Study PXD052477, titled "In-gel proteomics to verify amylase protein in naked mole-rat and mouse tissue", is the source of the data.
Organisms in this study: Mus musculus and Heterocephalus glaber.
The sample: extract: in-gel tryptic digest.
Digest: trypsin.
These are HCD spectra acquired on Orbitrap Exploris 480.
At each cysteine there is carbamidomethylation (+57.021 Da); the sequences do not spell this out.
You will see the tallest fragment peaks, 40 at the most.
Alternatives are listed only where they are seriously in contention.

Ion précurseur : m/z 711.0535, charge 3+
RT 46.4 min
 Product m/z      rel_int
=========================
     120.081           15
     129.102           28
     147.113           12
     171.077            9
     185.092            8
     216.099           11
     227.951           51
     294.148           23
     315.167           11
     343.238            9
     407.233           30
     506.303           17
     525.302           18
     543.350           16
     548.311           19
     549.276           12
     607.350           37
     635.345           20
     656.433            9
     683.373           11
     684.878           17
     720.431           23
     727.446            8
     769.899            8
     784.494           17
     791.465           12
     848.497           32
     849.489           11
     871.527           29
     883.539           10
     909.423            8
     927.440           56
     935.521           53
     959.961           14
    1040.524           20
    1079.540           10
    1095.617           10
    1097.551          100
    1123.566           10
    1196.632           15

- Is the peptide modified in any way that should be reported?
  Yes. On the peptide: oxidation on M20.

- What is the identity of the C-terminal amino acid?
  Lysine (K).

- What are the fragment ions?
  147.113: y1; 294.148: y2; 407.233: y3; 506.303: y4; 607.350: y5; 720.431: y6; 791.465: y7; 848.497: y8; 935.521: y9; 315.167: b3; 525.302: b5; 683.373: b7; 927.440: b9; 1040.524: b10; 1097.551: b11; 549.276: b11^2+; 1196.632: b12; 129.102: y1-H2O; 543.350: y5-CH4SO; 656.433: y6-CH4SO; 784.494: y8-CH4SO; 871.527: y9-CH4SO; 909.423: b9-H2O; 1079.540: b11-H2O; 216.099: internal-SGA

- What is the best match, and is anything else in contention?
  1) KGEPISAEDLGVSGALTVLM[Oxidation]K (99%)

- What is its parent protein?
  C-1-tetrahydrofolate synthase, cytoplasmic (Mthfd1, A0AAX6QQE2, Heterocephalus glaber), residues 622 to 642 (other genes whose proteins hold it: 1).